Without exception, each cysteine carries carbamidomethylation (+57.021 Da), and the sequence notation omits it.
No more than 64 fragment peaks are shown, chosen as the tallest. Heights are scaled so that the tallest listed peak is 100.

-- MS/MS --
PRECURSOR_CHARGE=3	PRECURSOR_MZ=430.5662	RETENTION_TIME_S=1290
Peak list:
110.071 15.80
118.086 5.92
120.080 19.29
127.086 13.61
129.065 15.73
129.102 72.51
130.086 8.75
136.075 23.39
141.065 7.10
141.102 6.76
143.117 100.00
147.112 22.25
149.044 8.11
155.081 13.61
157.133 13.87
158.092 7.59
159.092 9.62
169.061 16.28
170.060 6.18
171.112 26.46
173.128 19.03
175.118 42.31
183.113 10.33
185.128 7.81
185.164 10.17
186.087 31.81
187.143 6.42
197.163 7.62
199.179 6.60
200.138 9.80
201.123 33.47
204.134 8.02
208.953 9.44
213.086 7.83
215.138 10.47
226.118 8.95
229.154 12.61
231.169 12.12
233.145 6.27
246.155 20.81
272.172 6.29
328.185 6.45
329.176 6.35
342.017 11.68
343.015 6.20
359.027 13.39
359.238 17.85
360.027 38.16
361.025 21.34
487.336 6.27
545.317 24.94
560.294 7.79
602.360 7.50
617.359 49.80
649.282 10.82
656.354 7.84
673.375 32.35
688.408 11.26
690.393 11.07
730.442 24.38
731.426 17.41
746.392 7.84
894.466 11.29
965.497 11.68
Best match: GIGPAYEDKIAR - secure
Modified residues: none
Chemical formula: C57H92N16O18
Precursor mass error: -0.6 ppm
Residues the ladder does not order: G1-I2, G3-P4, Y6-E7
Peak annotations: 136.075 -> Y immonium, 143.117 -> a2, 158.092 -> y1-NH3, 171.112 -> b2, 175.118 -> y1, 200.138 -> a3, 226.118 -> int(GPA), 246.155 -> y2, 359.238 -> y3, 487.336 -> y4, 560.294 -> y10++, 602.360 -> y5, 894.466 -> y7, 965.497 -> y8

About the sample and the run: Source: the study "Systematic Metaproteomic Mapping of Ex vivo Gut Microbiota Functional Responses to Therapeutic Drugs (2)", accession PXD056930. Experimental condition: organism: human gut metagenome; material: feces (ex vivo cultured gut microbiota). enzyme=trypsin. Precursors were fragmented using HCD; instrument: Orbitrap Exploris 480.